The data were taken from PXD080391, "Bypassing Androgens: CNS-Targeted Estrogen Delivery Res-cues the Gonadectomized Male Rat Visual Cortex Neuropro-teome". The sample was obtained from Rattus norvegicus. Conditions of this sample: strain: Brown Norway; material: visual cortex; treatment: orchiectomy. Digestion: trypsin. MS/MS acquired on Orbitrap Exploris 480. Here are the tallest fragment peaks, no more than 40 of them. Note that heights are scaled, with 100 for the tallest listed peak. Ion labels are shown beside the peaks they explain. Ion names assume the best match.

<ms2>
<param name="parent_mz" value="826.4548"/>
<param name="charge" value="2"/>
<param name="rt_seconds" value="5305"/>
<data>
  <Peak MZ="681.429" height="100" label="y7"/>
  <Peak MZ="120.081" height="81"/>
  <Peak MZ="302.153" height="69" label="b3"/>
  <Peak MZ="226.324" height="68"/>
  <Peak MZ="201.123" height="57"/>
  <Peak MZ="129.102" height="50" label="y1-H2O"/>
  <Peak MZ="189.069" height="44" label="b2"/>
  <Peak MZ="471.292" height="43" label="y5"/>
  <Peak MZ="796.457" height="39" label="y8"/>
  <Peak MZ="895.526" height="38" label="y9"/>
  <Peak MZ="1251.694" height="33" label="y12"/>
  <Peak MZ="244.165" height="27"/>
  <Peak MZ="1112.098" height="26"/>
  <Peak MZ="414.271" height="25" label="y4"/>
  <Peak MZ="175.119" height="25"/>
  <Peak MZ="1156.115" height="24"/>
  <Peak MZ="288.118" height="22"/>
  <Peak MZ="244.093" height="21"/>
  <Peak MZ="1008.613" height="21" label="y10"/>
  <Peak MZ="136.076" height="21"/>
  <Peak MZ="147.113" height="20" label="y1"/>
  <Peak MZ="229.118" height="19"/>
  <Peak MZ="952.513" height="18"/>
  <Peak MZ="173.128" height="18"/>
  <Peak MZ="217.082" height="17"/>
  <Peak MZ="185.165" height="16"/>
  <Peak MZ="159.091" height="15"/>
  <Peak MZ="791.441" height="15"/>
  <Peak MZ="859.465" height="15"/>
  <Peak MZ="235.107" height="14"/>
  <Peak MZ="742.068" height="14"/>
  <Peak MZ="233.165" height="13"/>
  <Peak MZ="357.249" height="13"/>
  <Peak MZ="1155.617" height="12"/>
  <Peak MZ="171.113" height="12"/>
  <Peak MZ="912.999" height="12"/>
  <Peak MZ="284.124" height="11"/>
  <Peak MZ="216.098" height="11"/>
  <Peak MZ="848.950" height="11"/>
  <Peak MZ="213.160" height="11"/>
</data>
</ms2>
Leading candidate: MGLVDQLVDPLGPGIK (99%)
Modifications: none
Theoretical neutral mass: 1650.9015 Da
Precursor error: -3.9 ppm
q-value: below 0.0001
Protein match: Trifunctional enzyme subunit alpha, mitochondrial (Hadha, Q64428)
Position in protein: 215-230
Precursor neutral mass: 1650.895 Da